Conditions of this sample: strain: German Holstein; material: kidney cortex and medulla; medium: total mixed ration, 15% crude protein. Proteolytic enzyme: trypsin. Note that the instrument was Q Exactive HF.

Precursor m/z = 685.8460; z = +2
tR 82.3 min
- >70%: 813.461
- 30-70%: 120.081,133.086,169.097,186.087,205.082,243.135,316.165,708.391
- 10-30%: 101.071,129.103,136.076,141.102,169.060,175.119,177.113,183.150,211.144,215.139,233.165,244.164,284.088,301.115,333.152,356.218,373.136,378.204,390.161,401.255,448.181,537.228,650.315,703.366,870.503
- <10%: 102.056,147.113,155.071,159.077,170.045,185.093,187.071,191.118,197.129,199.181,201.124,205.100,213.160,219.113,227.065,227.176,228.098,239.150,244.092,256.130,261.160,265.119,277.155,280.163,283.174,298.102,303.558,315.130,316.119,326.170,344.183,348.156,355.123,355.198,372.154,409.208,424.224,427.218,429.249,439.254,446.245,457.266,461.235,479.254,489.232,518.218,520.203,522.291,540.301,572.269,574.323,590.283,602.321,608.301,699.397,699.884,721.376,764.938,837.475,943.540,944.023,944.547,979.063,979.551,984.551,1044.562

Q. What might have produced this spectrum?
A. LELTTYLFGQDA, probability 99%

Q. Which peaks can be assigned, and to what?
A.
Imm-Q: 101.071
Imm-E: 102.056
Imm-F: 120.081
Imm-Y: 136.076
y2-H2O: 187.071
y2: 205.082
a2: 215.139
b2: 243.135
internal GQD: 301.115
y3-H2O: 315.130
internal ELT-H2O: 326.170
internal ELT: 344.183
b3: 356.218
y4-H2O: 372.154
y4-NH3: 373.136
internal TYL: 378.204
y4: 390.161
internal YLF: 424.224
b4-H2O: 439.254
internal FGQD: 448.181
b4: 457.266
y5-NH3: 520.203
y5: 537.228
b5-H2O: 540.301
y6: 650.315
b6-H2O: 703.366
b6: 721.376

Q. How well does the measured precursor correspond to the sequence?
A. We calculate m/z 685.8456, so the error is +0.7 ppm.

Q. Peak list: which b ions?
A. b2, b3, b4 and b6.

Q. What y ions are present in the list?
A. y2, y4, y5 and y6.